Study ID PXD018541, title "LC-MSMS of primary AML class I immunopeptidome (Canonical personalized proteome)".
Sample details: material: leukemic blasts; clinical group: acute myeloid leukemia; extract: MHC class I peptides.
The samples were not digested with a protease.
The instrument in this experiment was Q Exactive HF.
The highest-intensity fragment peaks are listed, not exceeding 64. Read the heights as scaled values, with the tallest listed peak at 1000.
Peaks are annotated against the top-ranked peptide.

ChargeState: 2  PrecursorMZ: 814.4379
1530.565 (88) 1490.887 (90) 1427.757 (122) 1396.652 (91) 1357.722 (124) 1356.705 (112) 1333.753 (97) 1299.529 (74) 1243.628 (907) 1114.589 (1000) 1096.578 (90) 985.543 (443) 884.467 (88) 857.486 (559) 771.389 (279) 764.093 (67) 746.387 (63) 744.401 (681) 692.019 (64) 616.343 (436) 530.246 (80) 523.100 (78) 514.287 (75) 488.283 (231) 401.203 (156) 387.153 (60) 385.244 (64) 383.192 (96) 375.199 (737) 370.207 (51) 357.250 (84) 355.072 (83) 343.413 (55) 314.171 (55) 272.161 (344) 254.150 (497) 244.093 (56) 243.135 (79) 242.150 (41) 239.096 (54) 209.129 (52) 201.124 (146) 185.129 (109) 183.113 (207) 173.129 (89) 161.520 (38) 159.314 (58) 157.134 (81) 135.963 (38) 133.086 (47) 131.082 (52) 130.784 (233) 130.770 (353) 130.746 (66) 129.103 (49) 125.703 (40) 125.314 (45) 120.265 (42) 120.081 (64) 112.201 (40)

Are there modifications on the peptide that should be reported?
Nope.

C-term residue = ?
That is glutamate (E).

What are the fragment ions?
375.20,y3 +RAE
488.28,y4 +I
616.34,y5 +Q
744.40,y6 +Q
857.49,y7 +L
985.54,y8 +Q
1114.59,y9 +E
1243.63,y10 +E
1356.71,y11 +L
1427.76,y12 +A
201.12,b2 +IS
272.16,b3 +A
385.24,b4 +L
514.29,b5 +E
771.39,b7 +EQ
884.47,b8 +L
1096.58,y9-H2O
183.11,b2-H2O
254.15,b3-H2O
173.13,a2
357.25,a4
157.13,internal AL-CO
185.13,internal AL
242.15,internal QL
243.14,internal LE
314.17,internal ALE
370.21,internal QLQ
387.15,internal EEQ
401.20,internal SALE

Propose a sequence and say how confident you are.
{"ISALEEQLQQIRAE": 0.99}

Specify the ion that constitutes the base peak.
Peak m/z 1114.589 -> y9: the last 9 residues (EQLQQIRAE), charge 1+.

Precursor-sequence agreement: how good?
Compared with the calculated m/z (814.4361), the error amounts to +2.2 ppm.

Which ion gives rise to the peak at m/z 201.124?
What appears at m/z 201.124 is b2, namely the first 2 residues (IS), charge 1+.